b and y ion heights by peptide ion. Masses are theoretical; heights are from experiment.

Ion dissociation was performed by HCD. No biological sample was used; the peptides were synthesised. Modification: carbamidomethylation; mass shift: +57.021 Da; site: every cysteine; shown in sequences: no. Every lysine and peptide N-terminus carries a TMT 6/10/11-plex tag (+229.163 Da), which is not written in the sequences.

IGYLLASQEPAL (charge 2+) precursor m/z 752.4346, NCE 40
132.102  60 = y1
203.139  200 = y2
300.192  550 = y3
343.254  180 = b1
400.276  190 = b2
563.339  680 = b3
676.423  1000 = b4
789.507  630 = b5
860.544  330 = b6
947.576  140 = b7
1075.635  70 = b8
1204.677  40 = b9

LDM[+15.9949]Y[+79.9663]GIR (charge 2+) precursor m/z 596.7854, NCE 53
175.119  1000 = y1
288.203  110 = y2
343.254  290 = b1
345.224  150 = y3
458.281  960 = b2
588.254  110 = y4
605.317  70 = b3

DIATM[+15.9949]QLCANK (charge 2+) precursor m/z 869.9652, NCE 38
345.197  1000 = b1
376.276  310 = y1
458.281  400 = b2
490.319  220 = y2
529.318  370 = b3
561.356  210 = y3
630.366  240 = b4
721.386  220 = y4
777.401  30 = b5
834.471  120 = y5
905.460  30 = b6
962.529  60 = y6
1018.544  10 = b7

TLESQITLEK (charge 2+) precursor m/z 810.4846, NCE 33
331.218  750 = b1
376.276  1000 = y1
444.302  430 = b2
505.318  550 = y2
573.345  790 = b3
618.402  390 = y3
660.377  280 = b4
719.450  800 = y4
788.435  940 = b5
832.534  390 = y5
901.519  450 = b6
960.593  140 = y6
1002.567  280 = b7
1047.625  380 = y7
1115.651  140 = b8
1176.667  170 = y8
1244.694  200 = b9
1289.751  160 = y9

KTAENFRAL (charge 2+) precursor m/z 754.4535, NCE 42
132.102  90 = y1
203.139  80 = y2
359.240  190 = y3
444.781  610 = b4^2+
501.803  1000 = b5^2+
506.309  240 = y4
575.337  300 = b6^2+
587.428  440 = b1
620.352  610 = y5
653.388  470 = b7^2+
688.476  120 = b2
688.906  90 = b8^2+
749.394  80 = y6
759.513  130 = b3
820.431  220 = y7
888.555  310 = b4
921.479  320 = y8
1002.598  300 = b5
1149.667  150 = b6

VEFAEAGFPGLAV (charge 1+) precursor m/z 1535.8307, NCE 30
329.239  140 = b1
456.282  190 = y5
458.281  280 = b2
603.350  30 = y6
605.350  230 = b3
676.387  310 = b4
805.429  660 = b5
876.466  470 = b6
933.488  1000 = b7
1080.556  980 = b8
1234.631  110 = b10
1347.715  110 = b11
1418.752  60 = b12

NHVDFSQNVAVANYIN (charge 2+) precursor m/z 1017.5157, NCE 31
133.061  20 = y1
246.145  80 = y2
344.213  30 = b1
409.208  20 = y3
481.272  60 = b2
580.340  90 = b3
586.288  690 = b8^2+
635.823  920 = b9^2+
671.341  1000 = b10^2+
695.367  140 = b4
720.875  340 = b11^2+
756.394  170 = b12^2+
813.415  140 = b13^2+
842.436  110 = b5
894.947  240 = b14^2+
929.468  70 = b6
1057.526  70 = b7
1171.569  100 = b8
1270.638  110 = b9
1341.675  110 = b10
1440.743  70 = b11

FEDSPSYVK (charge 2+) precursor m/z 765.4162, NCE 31
376.276  320 = y1
377.239  130 = b1
475.344  120 = y2
506.281  170 = b2
621.308  1000 = b3
638.407  50 = y3
708.340  250 = b4
725.440  50 = y4
822.492  270 = y5
892.425  60 = b6
909.524  750 = y6
1024.551  140 = y7
1055.488  110 = b7
1153.594  140 = y8
1154.557  160 = b8